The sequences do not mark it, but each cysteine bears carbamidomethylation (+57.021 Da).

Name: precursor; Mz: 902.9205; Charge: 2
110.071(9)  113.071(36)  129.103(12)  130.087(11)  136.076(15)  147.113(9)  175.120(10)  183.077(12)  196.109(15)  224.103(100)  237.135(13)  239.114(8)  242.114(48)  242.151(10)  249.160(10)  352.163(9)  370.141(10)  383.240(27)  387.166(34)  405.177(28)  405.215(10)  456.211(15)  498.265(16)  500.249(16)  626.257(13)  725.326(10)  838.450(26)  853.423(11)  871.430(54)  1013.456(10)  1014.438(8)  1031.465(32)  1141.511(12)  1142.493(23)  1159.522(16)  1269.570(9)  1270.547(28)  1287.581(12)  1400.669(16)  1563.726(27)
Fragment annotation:
* 110.071 = immonium H
* 129.103 = y1-18
* 130.087 = y1-17
* 136.076 = immonium Y
* 147.113 = y1
* 224.103 = b2-18
* 237.135 = int HV
* 242.114 = b2
* 242.151 = int LQ
* 352.163 = int DHV
* 383.240 = y3
* 387.166 = b3-18
* 405.177 = b3
* 405.215 = int QYL
* 498.265 = y4
* 500.249 = b4-18
* 626.257 = int PFEDH
* 725.326 = int PFEDHV
* 853.423 = y7-18
* 871.430 = y7
* 1013.456 = b8-18
* 1014.438 = b8-17
* 1031.465 = b8
* 1141.511 = y9-18
* 1142.493 = y9-17
* 1159.522 = y9
* 1269.570 = y10-18
* 1270.547 = y10-17
* 1287.581 = y10
* 1400.669 = y11
* 1563.726 = y12
ID: (ac)-AQYLQQCPFEDHVK [very strong]
Modified residues: acetylation on the N-terminus
Precursor mass error: +0.8 ppm
Intensity explained: 82%
Protein match: Albumin (ALB, P02768)
Protein's organism: Homo sapiens

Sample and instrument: The sample material stems from Homo sapiens. Fragmentation | HCD.